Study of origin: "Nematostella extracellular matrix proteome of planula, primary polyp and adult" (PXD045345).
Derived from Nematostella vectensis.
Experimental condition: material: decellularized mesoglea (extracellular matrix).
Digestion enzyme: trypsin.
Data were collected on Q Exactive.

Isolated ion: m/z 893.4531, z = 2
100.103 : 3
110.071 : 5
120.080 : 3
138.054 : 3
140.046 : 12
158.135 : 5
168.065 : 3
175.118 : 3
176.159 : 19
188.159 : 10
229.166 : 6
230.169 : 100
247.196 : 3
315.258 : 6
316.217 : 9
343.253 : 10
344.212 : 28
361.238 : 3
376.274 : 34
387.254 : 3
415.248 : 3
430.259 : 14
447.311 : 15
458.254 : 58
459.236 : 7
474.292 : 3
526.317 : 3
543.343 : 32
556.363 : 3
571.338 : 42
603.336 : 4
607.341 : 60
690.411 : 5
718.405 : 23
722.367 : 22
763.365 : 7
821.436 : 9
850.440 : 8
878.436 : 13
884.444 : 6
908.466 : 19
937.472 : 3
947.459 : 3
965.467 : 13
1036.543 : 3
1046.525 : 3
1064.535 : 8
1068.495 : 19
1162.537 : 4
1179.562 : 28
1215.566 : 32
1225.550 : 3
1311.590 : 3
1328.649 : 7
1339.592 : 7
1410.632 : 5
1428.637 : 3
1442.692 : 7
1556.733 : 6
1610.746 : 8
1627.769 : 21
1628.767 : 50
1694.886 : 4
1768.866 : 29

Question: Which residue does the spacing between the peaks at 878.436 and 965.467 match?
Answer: Gap 87.031: serine (S), residue mass 87.032.

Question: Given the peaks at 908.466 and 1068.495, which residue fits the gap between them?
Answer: Gap of 160.029 observed, consistent with residue mass 160.031 for cysteine (C) with carbamidomethylation.

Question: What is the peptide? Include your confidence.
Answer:
- [TMT6plex]-NNIFC[Carbamidomethyl]SVDC[Carbamidomethyl]AK[TMT6plex], probability 0.99

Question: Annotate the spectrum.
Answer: 230.169 whole tag, 607.341 y3, 458.254 b2, 571.338 b3, 376.274 y1, 543.343 a3, 1215.566 y8, 344.212 b1, 1179.562 b8, 718.405 b4, 722.367 y4, 908.466 y6, 1068.495 y7, 447.311 y2, 430.259 a2, 878.436 b5, 965.467 b6, 821.436 y5, 316.217 a1, 850.440 a5, 1064.535 b7, 1442.692 y10, 1328.649 y9, 1339.592 b9, 884.444 precursor-H2O²⁺, 1410.632 b10, 690.411 a4, 1162.537 b8-NH3, 937.472 a6, 1036.543 a7, 1046.525 b7-H2O, 1311.590 a9, 947.459 b6-H2O, 120.080 immonium F

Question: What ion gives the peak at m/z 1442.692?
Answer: m/z 1442.692: y10, the last 10 residues (NIFCSVDCAK), charge 1+.

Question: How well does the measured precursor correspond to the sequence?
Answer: Theory gives m/z 893.4550; the error is then -2.2 ppm.

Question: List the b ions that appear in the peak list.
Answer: b1, b2, b3, b4, b5, b6, b7, b8, b9 and b10.

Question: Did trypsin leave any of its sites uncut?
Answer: No, none.